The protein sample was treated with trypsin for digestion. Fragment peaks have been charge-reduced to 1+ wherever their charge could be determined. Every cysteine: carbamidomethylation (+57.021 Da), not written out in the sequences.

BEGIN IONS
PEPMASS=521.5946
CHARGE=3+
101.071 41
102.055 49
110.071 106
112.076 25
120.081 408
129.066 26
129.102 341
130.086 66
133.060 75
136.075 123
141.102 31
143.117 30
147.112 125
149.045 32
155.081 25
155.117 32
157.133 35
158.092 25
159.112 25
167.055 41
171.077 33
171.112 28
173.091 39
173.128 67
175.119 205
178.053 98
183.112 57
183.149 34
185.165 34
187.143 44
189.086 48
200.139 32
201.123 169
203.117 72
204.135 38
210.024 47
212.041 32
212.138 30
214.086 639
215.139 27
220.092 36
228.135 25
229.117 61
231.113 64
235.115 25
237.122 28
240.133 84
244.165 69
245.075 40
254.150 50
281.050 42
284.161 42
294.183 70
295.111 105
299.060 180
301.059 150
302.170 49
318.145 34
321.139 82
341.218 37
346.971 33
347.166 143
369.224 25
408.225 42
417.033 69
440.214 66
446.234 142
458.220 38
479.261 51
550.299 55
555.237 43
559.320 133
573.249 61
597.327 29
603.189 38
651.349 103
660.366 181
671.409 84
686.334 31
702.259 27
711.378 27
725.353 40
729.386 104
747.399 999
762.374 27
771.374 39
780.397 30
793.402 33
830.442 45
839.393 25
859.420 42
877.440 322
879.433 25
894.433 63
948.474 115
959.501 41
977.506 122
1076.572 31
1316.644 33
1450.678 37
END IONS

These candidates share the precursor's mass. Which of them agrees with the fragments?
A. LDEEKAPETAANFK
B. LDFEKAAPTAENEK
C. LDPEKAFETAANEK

Choice A, LDEEKAPETAANFK. How many b and y ions does each candidate match? 14 for A, 4 for B and 4 for C.

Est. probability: 99%
Peaks accounted for: [(102.06, "imm E"), (120.08, "imm F"), (129.10, "y1-H2O"), (130.09, "y1-NH3"), (147.11, "y1"), (201.12, "a2"), (229.12, "b2"), (240.13, "y4^2"), (294.18, "y2"), (408.23, "y3"), (479.26, "y4"), (550.30, "y5"), (651.35, "y6"), (686.33, "b6"), (725.35, "y13^2"), (762.37, "y7-H2O"), (780.40, "y7"), (859.42, "y8-H2O"), (877.44, "y8"), (894.43, "b8-H2O"), (948.47, "y9"), (1076.57, "y10"), (1316.64, "y12-H2O")]